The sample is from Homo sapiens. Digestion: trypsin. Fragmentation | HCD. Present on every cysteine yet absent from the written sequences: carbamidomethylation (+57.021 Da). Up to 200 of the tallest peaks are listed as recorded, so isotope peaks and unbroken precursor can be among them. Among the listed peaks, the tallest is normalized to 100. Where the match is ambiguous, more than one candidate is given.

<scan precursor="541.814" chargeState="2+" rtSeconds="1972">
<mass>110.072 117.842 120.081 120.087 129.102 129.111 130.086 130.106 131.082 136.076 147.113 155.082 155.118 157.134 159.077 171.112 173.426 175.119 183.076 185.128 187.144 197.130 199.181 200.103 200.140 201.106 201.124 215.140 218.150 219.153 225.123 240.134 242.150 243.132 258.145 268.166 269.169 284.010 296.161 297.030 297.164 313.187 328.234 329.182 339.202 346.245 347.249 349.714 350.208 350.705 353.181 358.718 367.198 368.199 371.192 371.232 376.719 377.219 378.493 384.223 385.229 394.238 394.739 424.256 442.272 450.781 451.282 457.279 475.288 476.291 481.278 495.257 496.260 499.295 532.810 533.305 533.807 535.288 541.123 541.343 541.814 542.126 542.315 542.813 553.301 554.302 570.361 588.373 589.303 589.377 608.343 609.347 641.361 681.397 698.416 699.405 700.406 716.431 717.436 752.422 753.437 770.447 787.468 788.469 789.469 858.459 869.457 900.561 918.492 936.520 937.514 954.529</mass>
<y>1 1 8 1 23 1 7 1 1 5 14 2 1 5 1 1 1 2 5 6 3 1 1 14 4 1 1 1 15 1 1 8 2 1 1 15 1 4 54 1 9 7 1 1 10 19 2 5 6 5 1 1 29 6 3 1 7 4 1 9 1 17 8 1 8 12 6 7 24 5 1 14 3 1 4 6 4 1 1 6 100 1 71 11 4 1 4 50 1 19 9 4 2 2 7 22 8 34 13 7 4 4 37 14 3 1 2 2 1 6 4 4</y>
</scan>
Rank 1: [-17.0265]-QALAQLEKAK, probability 0.99
Modified residues: cyclisation to pyroglutamate on the N-terminus; Intensity explained: 89%; Cleavages seen: 8 of 9; Residues the ladder does not order: Q1-A2
Peak annotations: 129.102 [y1-18] | 130.086 [y1-17] | 130.106 [y1-18 isotope] | 147.113 [y1] | 155.082 [a2] | 157.134 [int AL-28] | 183.076 [b2] | 185.128 [int AL] | 200.103 [int AQ] | 200.140 [y2-18] | 201.106 [int AQ isotope] | 201.124 [y2-17] | 215.140 [int LE-28] | 218.150 [y2] | 219.153 [y2 isotope] | 225.123 [int LE-18] | 240.134 [int EK-18] | 242.150 [int QL] | 243.132 [int LE] | 258.145 [int EK] | 268.166 [a3] | 269.169 [a3 isotope] | 296.161 [b3] | 297.164 [b3 isotope] | 313.187 [int LAQ] | 328.234 [y3-18] | 329.182 [int EKA] | 339.202 [a4] | 346.245 [y3] | 347.249 [y3 isotope] | 349.714 [y6-18^2+] | 350.208 [y6-17^2+] | 353.181 [int QLE-18] | 358.718 [y6^2+] | 367.198 [b4] | 368.199 [b4 isotope] | 371.192 [int QLE] | 371.232 [int LEK] | 384.223 [int ALAQ] | 385.229 [int ALAQ isotope] | 394.238 [y7^2+] | 394.739 [y7^2+ isotope] | 450.781 [y8^2+] | 451.282 [y8^2+ isotope] | 457.279 [y4-18] | 475.288 [y4] | 476.291 [y4 isotope] | 495.257 [b5] | 496.260 [b5 isotope] | 532.810 [precursor-18^2+] | 533.305 [precursor-17^2+] | 533.807 [precursor-17^2+ isotope] | 541.814 [precursor^2+] | 542.315 [precursor^2+ isotope] | 542.813 [precursor^2+ 2nd isotope] | 570.361 [y5-18] | 588.373 [y5] | 589.377 [y5 isotope] | 608.343 [b6] | 609.347 [b6 isotope] | 698.416 [y6-18] | 699.405 [y6-17] | 700.406 [y6-17 isotope] | 716.431 [y6] | 717.436 [y6 isotope] | 770.447 [y7-17] | 787.468 [y7] | 788.469 [y7 isotope] | 789.469 [y7 2nd isotope] | 900.561 [y8] | 936.520 [b9]